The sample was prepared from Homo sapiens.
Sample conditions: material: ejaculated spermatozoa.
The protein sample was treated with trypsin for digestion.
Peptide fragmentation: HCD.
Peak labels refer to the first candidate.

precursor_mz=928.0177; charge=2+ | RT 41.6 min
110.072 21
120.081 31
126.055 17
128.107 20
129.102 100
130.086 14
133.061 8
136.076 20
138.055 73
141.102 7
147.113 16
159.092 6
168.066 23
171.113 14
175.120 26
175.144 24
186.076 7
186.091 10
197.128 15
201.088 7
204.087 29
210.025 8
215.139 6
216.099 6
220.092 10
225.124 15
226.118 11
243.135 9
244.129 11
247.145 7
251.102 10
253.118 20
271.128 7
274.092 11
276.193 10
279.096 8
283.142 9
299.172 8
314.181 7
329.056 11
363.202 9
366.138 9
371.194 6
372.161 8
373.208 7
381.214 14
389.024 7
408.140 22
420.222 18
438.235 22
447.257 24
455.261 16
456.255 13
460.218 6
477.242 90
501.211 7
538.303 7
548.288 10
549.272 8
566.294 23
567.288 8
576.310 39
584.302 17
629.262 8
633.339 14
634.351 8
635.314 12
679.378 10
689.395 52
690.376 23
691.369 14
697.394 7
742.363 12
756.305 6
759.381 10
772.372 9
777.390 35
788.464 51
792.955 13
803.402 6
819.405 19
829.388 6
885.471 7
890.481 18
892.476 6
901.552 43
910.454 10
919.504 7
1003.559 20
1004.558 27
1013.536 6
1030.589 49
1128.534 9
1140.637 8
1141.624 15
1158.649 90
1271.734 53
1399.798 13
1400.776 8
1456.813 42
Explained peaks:
128.107,a1
175.120,y1
243.135,a2
244.129,int. DK
253.118,b2-H2O
271.128,b2
299.172,int. GQI
314.181,int. KGQ
363.202,y3
371.194,int. IQE
381.214,b3-H2O
420.222,y4
438.235,b4-H2O
460.218,y5-NH3
477.242,y5
566.294,b5-H2O
567.288,b5-NH3
576.310,y6
584.302,b5
679.378,b6-H2O
689.395,y7
697.394,b6
788.464,y8
792.955,y15++
901.552,y9
919.504,precursor-NH3++
1030.589,y10
1140.637,y11-H2O
1141.624,y11-NH3
1158.649,y11
1271.734,y12
1399.798,y13
1456.813,y14
Plausible peptides:
  [Acetyl]-LDKGQIQEIVLVGGSTR	high
Theoretical neutral mass: 1854.0211 Da | Intensity explained: 45% | Backbone bonds with an ion: 14 of 16 | From protein: Heat shock-related 70 kDa protein 2 (HSPA2, P54652) | Protein positions: 329-345 | Taxon: Homo sapiens | Residues the ladder does not order: L1-D2, S15-T16